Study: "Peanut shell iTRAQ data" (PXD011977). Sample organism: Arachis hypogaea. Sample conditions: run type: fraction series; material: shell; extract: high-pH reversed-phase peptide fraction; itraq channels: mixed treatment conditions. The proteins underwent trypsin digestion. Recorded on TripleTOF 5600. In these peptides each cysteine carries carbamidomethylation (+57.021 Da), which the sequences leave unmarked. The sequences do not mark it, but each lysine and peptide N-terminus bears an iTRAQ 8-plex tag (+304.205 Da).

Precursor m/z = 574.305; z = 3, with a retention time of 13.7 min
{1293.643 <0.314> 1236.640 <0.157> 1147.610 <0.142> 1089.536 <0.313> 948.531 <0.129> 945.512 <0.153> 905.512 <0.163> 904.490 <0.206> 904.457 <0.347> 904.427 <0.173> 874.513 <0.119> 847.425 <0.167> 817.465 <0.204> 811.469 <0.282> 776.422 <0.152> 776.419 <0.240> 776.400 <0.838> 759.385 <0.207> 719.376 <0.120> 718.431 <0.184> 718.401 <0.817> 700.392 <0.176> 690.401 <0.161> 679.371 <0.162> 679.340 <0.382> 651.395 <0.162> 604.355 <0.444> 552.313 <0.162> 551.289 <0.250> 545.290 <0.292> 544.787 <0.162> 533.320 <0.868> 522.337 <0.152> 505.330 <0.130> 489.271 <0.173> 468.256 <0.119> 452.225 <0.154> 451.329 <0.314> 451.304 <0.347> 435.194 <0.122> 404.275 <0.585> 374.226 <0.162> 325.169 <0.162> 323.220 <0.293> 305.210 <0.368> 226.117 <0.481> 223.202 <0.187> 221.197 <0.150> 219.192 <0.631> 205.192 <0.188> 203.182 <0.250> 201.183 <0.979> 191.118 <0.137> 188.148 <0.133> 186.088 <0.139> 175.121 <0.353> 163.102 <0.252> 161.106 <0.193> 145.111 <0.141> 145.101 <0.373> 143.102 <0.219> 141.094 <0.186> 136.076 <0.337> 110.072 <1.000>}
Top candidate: VEANVGAPQVNYR (prob. 99%)
Mods: only the fixed ones
Cleavages seen: 11 of 12
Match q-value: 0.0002
Measured neutral mass: 1719.893 Da
Order not fixed by the main ion series: N11-Y12
Peak labels: 175.121 is y1, 452.225 is y3, 551.289 is y4, 679.340 is y5, 776.400 is y6, 847.425 is y7, 904.457 is y8, 404.275 is b1, 533.320 is b2, 604.355 is b3, 718.401 is b4, 817.465 is b5, 874.513 is b6, 945.512 is b7, 435.194 is y3-NH3, 759.385 is y6-NH3, 700.392 is b4-H2O, 505.330 is a2, 690.401 is a4, 226.117 is internal GAP, 136.076 is Y immonium, 305.210 is whole tag